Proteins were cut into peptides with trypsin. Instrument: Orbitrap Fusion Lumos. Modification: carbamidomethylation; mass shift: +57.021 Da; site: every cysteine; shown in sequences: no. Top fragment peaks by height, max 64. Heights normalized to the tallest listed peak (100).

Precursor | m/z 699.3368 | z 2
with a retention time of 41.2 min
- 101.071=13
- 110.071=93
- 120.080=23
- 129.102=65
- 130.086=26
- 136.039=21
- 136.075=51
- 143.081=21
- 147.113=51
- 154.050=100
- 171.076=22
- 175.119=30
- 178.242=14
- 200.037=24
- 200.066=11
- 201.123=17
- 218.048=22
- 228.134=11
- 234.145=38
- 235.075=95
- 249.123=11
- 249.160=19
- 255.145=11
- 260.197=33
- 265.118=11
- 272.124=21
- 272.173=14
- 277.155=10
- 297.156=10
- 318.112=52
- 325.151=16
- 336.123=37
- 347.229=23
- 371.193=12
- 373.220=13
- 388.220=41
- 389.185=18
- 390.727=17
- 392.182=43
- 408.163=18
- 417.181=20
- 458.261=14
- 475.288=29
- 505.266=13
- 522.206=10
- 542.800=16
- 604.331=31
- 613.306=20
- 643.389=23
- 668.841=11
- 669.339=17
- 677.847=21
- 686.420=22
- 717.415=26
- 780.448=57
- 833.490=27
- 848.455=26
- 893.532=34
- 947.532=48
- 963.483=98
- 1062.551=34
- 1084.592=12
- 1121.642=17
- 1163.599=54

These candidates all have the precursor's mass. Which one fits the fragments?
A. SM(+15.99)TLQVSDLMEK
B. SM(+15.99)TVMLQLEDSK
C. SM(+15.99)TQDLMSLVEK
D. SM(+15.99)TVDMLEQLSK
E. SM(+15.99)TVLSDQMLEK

Best fit: D

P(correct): 0.99
Annotation:
101.071: Imm-Q
129.102: y(1)-H2O
130.086: y(1)-NH3
147.113: y(1)
171.076: b(2)-CH4SO
234.145: y(2)
235.075: b(2)
272.124: b(3)-CH4SO
318.112: b(3)-H2O
336.123: b(3)
347.229: y(3)
371.193: b(4)-CH4SO
417.181: b(4)-H2O
458.261: y(4)-NH3
475.288: y(4)
604.331: y(5)
717.415: y(6)
848.455: y(7)
963.483: y(8)
1062.551: y(9)
1163.599: y(10)